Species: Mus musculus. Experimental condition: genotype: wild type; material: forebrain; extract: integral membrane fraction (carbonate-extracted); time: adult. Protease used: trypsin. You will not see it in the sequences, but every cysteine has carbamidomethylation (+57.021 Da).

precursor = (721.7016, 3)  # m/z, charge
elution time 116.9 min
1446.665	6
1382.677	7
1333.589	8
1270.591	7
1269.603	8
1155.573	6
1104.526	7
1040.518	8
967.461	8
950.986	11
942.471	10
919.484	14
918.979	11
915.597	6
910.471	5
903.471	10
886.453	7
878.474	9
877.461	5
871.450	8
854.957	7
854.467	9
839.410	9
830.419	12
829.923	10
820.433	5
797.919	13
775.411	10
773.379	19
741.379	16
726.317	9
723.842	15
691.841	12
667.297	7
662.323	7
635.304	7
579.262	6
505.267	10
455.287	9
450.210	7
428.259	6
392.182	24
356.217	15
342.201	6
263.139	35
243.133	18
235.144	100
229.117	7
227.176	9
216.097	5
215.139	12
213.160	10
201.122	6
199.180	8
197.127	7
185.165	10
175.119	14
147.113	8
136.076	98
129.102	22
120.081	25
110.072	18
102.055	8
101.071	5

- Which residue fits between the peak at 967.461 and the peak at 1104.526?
  The gap is 137.065, which matches histidine (H), residue mass 137.059.

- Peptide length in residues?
  Length: 17 residues.

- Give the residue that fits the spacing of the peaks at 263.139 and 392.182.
  Delta = 129.043; match: glutamate (E) (residue mass 129.043).

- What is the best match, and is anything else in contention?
  YVELIVINDHQLFEQM[Oxidation]R - 99%

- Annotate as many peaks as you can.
  * 175.119 = y1+ +R
* 450.210 = y3+ +QM[Oxidation]
* 579.262 = y4+ +E
* 726.317 = y5+ +F
* 839.410 = y6+ +L
* 967.461 = y7+ +Q
* 1104.526 = y8+ +H
* 1333.589 = y10+ +ND
* 667.297 = y10++
* 1446.665 = y11+ +I
* 723.842 = y11++
* 773.379 = y12++ +V
* 829.923 = y13++ +I
* 886.453 = y14++ +L
* 950.986 = y15++ +E
* 263.139 = b2+ +YV
* 392.182 = b3+ +E
* 505.267 = b4+ +L
* 662.323 = y5-CH4SO+
* 775.411 = y6-CH4SO+
* 903.471 = y7-CH4SO+
* 1269.603 = y10-CH4SO+
* 635.304 = y10-CH4SO++
* 1382.677 = y11-CH4SO+
* 691.841 = y11-CH4SO++
* 741.379 = y12-CH4SO++
* 797.919 = y13-CH4SO++
* 854.467 = y14-CH4SO++
* 877.461 = y14-H2O++
* 918.979 = y15-CH4SO++
* 942.471 = y15-NH3++
* 235.144 = a2+
* 185.165 = internal-IV-CO
* 199.180 = internal-LI-CO
* 201.122 = internal-VE-CO
* 213.160 = internal-IV
* 215.139 = internal-EL-CO
* 227.176 = internal-LI
* 229.117 = internal-VE
* 243.133 = internal-EL
* 342.201 = internal-VEL
* 356.217 = internal-ELI
* 455.287 = internal-VELI
* 101.071 = imm(Q)
* 102.055 = imm(E)
* 110.072 = imm(H)
* 120.081 = imm(F)
* 136.076 = imm(Y)
* 830.419 = y13++ 13C
* 919.484 = y15-CH4SO++ 13C